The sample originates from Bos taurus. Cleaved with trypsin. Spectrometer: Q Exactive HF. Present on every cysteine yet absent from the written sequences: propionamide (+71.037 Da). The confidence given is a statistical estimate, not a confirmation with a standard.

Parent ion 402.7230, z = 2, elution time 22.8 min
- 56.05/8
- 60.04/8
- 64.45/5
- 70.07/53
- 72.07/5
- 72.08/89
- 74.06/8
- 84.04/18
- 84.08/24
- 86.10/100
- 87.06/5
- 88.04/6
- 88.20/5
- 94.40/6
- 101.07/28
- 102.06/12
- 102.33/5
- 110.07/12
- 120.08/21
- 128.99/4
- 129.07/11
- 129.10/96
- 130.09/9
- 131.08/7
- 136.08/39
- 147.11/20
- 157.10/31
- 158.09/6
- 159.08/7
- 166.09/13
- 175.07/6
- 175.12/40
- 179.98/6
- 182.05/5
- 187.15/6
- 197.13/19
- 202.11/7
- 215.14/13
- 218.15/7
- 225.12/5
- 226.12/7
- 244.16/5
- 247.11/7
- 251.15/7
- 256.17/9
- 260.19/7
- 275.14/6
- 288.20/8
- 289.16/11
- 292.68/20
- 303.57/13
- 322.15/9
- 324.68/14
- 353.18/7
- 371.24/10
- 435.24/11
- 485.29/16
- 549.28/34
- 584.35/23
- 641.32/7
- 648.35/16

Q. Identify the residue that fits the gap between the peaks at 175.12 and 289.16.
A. Here the gap is 114.04, a match for asparagine (N) with its residue mass of 114.04.

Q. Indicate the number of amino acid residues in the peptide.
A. 7 amino acid residues.

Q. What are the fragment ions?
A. 72.08: imm(V); 86.10: imm(L/I); 87.06: imm(N); 129.10: a2; 157.10: b2; 158.09: y1-NH3; 175.12: y1; 247.11: internal VM[Oxidation]; 256.17: b3; 275.14: y4²⁺; 289.16: y2; 292.68: y5-CH4SO²⁺; 324.68: y5²⁺; 549.28: y4; 584.35: y5-CH4SO; 648.35: y5

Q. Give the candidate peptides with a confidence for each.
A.
#1 GVVM[Oxidation]LNR (confidence 0.85)
#2 another sequence or form (confidence 0.15)

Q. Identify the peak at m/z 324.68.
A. m/z 324.68 is y5²⁺: the last 5 residues (VMLNR), charge 2+.

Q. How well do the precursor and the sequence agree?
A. Calculated m/z 402.7235 implies an error of -1.1 ppm.

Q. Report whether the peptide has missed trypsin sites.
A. No.